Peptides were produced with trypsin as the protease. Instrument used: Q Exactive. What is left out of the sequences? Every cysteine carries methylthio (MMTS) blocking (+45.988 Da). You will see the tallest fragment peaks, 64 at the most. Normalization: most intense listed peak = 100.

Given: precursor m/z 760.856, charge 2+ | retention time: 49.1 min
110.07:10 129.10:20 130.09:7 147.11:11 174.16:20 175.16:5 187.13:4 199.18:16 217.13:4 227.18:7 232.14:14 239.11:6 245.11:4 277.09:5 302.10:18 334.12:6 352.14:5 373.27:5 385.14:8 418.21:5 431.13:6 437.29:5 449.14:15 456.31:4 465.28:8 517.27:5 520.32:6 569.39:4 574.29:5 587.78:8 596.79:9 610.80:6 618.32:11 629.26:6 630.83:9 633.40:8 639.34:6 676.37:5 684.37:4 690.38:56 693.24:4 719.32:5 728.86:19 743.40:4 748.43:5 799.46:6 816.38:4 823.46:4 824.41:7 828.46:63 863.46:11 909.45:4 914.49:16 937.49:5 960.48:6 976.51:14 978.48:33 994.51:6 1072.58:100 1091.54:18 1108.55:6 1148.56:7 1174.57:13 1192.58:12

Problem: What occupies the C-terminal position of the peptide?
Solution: Arginine [R].

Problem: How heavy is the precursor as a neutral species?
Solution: Take the m/z, subtract 1.00728, multiply what remains by 2, and you get 1519.697 Da.

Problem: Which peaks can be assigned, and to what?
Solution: {"232.14": "y2", "418.21": "y4", "618.32": "y6", "828.46": "y8", "1072.58": "y10", "302.10": "b3", "449.14": "b4", "385.14": "b4-CH4SO", "431.13": "b4-H2O", "629.26": "b6-CH4SO", "728.86": "p-CH4SO++"}

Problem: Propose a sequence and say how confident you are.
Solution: N(deam)GEM(ox)PFPITVADGR
Estimated confidence: 0.98

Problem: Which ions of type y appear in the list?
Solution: y2, y4, y6, y8 and y10.

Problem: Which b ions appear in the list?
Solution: b3 and b4.